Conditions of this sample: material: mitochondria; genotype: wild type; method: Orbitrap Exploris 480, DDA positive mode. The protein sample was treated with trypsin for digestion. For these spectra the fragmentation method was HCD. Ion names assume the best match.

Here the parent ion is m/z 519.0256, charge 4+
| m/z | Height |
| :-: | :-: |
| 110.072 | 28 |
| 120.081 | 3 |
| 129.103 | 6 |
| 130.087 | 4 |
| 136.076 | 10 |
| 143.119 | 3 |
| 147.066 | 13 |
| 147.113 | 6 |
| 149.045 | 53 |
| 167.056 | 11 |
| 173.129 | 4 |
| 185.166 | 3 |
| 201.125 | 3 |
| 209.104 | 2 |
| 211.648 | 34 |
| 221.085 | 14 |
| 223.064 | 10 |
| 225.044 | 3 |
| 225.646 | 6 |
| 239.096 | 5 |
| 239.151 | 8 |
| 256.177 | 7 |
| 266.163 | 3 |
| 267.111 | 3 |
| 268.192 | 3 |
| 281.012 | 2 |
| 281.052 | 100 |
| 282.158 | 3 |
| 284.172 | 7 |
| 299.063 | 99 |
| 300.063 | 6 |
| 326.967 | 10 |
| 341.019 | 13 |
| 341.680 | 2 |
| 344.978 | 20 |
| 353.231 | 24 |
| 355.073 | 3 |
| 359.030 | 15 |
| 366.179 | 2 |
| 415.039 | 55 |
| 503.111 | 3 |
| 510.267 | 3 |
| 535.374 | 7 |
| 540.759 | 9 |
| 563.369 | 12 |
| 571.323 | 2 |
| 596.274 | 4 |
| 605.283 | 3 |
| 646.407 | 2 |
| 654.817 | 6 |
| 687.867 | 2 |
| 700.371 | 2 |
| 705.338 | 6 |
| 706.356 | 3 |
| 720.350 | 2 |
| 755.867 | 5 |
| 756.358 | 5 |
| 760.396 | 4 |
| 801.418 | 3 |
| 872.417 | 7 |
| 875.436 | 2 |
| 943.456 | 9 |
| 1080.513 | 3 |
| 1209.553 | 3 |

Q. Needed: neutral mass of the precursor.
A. 2072.073 Da; that is (m/z − 1.00728) times 4.

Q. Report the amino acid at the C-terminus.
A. Lysine (K)

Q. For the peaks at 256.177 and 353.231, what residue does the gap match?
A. Gap: 97.054 | Match: proline (P) | Residue mass: 97.053

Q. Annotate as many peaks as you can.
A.
H immonium: 110.072
y1-H2O: 129.103
y1-NH3: 130.087
y1: 147.113
b4 2+: 225.646
b2-NH3: 239.151
b2: 256.177
y2-H2O: 266.163
y2: 284.172
y6-H2O 2+: 341.680
b3: 353.231
int. VEH: 366.179
a5: 535.374
y10 2+: 540.759
b5: 563.369
y5: 571.323
y11-H2O 2+: 596.274
y11 2+: 605.283
b6-H2O: 646.407
y12 2+: 654.817
y6: 700.371
y13 2+: 705.338
y14 2+: 755.867
y8: 872.417
y9: 943.456
y10: 1080.513
y11: 1209.553

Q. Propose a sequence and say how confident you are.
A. {"VRPPITTVEHAGDESSLHK": 0.99}

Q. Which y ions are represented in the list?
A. y1, y2, y5, y6, y8, y9, y10, y11, y12, y13 and y14.